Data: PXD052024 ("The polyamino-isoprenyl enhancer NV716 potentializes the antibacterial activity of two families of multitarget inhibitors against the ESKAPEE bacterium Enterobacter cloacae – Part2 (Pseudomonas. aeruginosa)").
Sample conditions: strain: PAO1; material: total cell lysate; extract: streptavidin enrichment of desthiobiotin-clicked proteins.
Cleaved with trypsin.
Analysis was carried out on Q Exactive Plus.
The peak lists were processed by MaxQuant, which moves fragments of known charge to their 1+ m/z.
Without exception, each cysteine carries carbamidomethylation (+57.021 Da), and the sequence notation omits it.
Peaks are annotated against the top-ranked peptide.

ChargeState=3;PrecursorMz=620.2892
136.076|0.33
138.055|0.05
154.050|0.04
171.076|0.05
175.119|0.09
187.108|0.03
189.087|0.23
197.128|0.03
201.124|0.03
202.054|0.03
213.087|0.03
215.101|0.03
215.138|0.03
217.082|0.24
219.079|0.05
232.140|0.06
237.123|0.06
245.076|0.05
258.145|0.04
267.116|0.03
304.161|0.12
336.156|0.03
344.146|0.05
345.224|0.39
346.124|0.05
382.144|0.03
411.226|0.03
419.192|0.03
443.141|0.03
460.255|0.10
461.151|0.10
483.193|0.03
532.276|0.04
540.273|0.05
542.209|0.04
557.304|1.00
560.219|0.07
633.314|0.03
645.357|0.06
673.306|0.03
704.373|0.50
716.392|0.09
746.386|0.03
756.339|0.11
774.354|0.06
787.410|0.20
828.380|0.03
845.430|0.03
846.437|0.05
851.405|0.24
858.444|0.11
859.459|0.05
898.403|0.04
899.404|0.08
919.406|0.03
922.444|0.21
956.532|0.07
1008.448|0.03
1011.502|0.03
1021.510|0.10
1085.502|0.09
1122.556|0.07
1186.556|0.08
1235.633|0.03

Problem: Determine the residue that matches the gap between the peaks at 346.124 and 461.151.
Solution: Peak-to-peak difference 115.027; matches aspartate (D), residue mass 115.027.

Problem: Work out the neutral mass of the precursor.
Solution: Neutral mass = 3 × (m/z − 1.00728) = 1857.846 Da.

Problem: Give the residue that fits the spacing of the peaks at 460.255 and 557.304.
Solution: Between the peaks lies a gap of 97.049, matching proline (P), for which the residue mass is 97.053.

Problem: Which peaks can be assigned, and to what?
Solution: 175.12 -> y1 +R; 232.14 -> y2 +G; 345.22 -> y3 +I; 460.26 -> y4 +D; 557.30 -> y5 +P; 704.37 -> y6 +F; 851.41 -> y7 +M[Oxidation]; 922.44 -> y8 +A; 1085.50 -> y9 +Y; 1186.56 -> y10 +T; 217.08 -> b2 +SE; 346.12 -> b3 +E; 461.15 -> b4 +D; 560.22 -> b5 +V; 673.31 -> b6 +L; 774.35 -> b7 +T; 1008.45 -> b9 +YA; 540.27 -> y5-17; 787.41 -> y7-64; 858.44 -> y8-64; 1021.51 -> y9-64; 1122.56 -> y10-64; 1235.63 -> y11-64; 443.14 -> b4-18; 542.21 -> b5-18; 756.34 -> b7-18; 919.41 -> b8-18; 189.09 -> a2; 187.11 -> internal DV-28; 197.13 -> internal LT-18; 213.09 -> internal PD; 215.10 -> internal DV; 215.14 -> internal LT; 219.08 -> internal AM[Oxidation]; 245.08 -> internal ED; 336.16 -> internal TYA; 344.15 -> internal EDV; 382.14 -> internal YAM[Oxidation]; 483.19 -> internal TYAM[Oxidation]; 136.08 -> Y immonium

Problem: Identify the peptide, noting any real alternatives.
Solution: SEEDVLTYAM[Oxidation]FPDIGR, 99%

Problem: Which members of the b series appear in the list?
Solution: b2, b3, b4, b5, b6, b7 and b9.

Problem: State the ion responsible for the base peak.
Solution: mz=557.304; ion=y5; description=the last 5 residues (PDIGR), charge 1+

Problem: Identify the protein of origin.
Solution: 2-oxoglutarate carboxylase large subunit (cfiA, A0A072ZGL4), residues 426 to 441 (other genes whose proteins hold it: 3).